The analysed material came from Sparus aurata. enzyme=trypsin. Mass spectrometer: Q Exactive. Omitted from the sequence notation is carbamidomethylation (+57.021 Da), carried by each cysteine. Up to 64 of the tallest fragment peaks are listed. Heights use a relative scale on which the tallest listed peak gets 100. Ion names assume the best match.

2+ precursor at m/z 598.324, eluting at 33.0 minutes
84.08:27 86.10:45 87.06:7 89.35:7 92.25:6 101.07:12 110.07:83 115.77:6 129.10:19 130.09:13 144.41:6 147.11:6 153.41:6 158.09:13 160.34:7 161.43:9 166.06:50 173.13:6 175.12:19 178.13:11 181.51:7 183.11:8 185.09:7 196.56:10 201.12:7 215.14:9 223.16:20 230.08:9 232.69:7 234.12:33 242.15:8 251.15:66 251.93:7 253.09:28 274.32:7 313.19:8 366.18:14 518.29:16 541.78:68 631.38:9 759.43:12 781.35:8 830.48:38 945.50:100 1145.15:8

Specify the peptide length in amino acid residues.
10 residues long.

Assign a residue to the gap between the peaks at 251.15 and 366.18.
The gap equals 115.03 and corresponds to aspartate (D), which has a residue mass of 115.03.

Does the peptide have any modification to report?
Nope.

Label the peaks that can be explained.
175.12 is y1+ +R | 518.29 is y4+ +LTE | 631.38 is y5+ +L | 759.43 is y6+ +Q | 830.48 is y7+ +A | 945.50 is y8+ +D | 541.78 is y9++ +H | 251.15 is b2+ +IH | 366.18 is b3+ +D | 158.09 is y1-NH3+ | 223.16 is a2+ | 215.14 is int(LT) | 242.15 is int(QL) | 253.09 is int(HD) | 313.19 is int(AQL) | 86.10 is Imm-L/I | 101.07 is Imm-Q | 110.07 is Imm-H

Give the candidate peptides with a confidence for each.
IHDAQLLTER [almost certain]

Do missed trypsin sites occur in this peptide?
No site was missed.

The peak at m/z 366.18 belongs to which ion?
The ion at m/z 366.18 is b3+, corresponding to the first 3 residues (IHD), charge 1+.